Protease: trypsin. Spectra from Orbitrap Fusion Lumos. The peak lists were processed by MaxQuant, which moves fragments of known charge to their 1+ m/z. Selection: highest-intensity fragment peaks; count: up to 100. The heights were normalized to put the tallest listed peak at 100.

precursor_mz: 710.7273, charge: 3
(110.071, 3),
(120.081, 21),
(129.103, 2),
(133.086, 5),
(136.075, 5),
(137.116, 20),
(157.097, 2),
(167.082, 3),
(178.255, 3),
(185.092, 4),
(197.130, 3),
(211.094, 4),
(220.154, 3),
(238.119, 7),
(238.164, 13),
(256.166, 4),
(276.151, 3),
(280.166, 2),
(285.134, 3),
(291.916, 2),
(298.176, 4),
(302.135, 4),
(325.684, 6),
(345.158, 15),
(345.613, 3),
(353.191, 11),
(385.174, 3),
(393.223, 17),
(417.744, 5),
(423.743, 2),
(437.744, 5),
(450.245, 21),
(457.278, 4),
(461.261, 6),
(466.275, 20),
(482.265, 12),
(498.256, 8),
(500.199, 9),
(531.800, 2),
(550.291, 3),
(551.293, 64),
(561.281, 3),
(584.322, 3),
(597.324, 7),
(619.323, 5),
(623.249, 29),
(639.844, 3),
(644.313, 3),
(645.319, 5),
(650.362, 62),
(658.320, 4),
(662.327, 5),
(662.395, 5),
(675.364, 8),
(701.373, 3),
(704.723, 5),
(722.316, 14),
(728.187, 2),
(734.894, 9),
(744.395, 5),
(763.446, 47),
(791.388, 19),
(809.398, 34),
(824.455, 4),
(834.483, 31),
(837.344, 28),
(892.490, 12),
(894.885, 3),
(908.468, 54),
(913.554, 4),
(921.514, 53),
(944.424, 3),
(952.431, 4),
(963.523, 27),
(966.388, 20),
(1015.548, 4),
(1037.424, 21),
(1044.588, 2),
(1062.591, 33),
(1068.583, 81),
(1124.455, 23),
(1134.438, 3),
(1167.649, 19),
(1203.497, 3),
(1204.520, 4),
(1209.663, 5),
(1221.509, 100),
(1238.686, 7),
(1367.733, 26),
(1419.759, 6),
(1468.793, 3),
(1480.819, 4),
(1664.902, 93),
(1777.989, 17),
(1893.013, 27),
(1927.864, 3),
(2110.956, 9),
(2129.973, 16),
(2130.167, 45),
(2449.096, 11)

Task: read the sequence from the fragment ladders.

Precursor (3+) at m/z 710.7273: neutral mass 2129.160 Da.

Starting from water plus a proton (19.018), the y series reads from the C-terminus:
y(n) 256.166: +237.148 = a gap (residues unknown)
y(n) 393.223: +137.057 = H
y(n) 450.245: +57.022 = G
y(n) 551.293: +101.048 = T
y(n) 650.362: +99.069 = V
y(n) 834.483: +184.121 = a gap (could be A + L/I, in either order)
y(n) 921.514: +87.031 = S
y(n) 1068.583: +147.069 = F
y(n) 1167.649: +99.066 = V
y(n) 1238.686: +71.037 = A
y(n) 1664.902: +426.216 = a gap (residues unknown)
y(n) 1777.989: +113.087 = L/I
y(n) 1893.013: +115.024 = D
Taking the last y ion from MH+ leaves 237.15 = a gap (residues unknown)

b ladder from the N-terminus, baseline proton = 1.007:
b(n) 238.164: +237.157 = a gap (residues unknown)
b(n) 353.191: +115.027 = D
b(n) 466.275: +113.084 = L/I
b(n) 662.395: +196.120 = a gap (could be P + V, in either order)
b(n) 763.446: +101.051 = T
b(n) 892.490: +129.044 = E
b(n) 963.523: +71.033 = A
b(n) 1062.591: +99.068 = V
b(n) 1209.663: +147.072 = F
b(n) 1367.733: +158.070 = a gap (could be A + S, or G + T, in either order)
b(n) 1480.819: +113.086 = L/I

Between the cleavages of b 1367.733 and y 834.483, by the precursor mass: 71.04 = A

Putting the steps together: [237.157 Da]DL[196.120 Da]TEAVFSALVTGH[237.148 Da]. This is not a full sequence. L = Leu or Ile.

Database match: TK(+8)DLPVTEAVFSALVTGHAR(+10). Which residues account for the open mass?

237.157 = TK(+8) (calculated 237.157)
196.120 = PV (calculated 196.121)
237.148 = AR(+10) (calculated 237.146)
Whole peptide: calculated 2129.160 Da, measured 2129.160.

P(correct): 99%
Peak labels: 256.166 [y2], 393.223 [y3], 450.245 [y4], 551.293 [y5], 276.151 [y5++], 650.362 [y6], 325.684 [y6++], 834.483 [y8], 417.744 [y8++], 921.514 [y9], 461.261 [y9++], 1068.583 [y10], 1167.649 [y11], 1238.686 [y12], 734.894 [y14++], 1664.902 [y16], 1777.989 [y17], 1893.013 [y18], 238.164 [b2], 353.191 [b3], 466.275 [b4], 662.395 [b6], 763.446 [b7], 892.490 [b8], 963.523 [b9], 482.265 [b9++], 1062.591 [b10], 531.800 [b10++], 1209.663 [b11], 1367.733 [b13], 1480.819 [b14], 220.154 [b2-H2O], 437.744 [b8-H2O++], 1044.588 [b10-H2O], 639.844 [b12-H2O++], 675.364 [b13-H2O++], 704.723 [precursor-H2O+++], 2130.167 [precursor], 197.130 [int. PV], 280.166 [int. PVT-H2O], 298.176 [int. PVT], 302.135 [int. TEA], 498.256 [int. PVTEA], 597.324 [int. PVTEAV], 110.071 [Imm-H], 120.081 [Imm-F]